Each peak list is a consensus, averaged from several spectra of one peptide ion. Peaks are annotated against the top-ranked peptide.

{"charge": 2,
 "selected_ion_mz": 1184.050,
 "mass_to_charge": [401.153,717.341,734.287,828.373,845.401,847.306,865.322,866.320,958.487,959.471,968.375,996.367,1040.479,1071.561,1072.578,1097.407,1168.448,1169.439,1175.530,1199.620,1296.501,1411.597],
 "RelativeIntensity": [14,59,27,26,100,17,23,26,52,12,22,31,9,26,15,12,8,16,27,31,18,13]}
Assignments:
717.341,y6
845.401,y7 +Q
958.487,y8 +I
1071.561,y9 +L
1199.620,y10 +Q
1040.479,y17^2
734.287,b5
865.322,b6 +M
996.367,b7 +M
1097.407,b8 +T
1168.448,b9 +A
1296.501,b10 +Q
828.373,y7-NH3
401.153,b3-H2O
847.306,b6-H2O
968.375,a7
1175.530,p-NH3^2
1072.578,y9 iso1
Candidates, best first:
- WTMWEMMTAQLIQNNDNIK 0.99
PTMs: none
Theoretical neutral mass: 2366.0857 Da
Intensity explained: 89%
Order not fixed by the main ion series: W1-T2, M3-E5, N14-K19

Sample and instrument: Material from Zea mays was analysed. Tandem mass spectra were obtained by CID.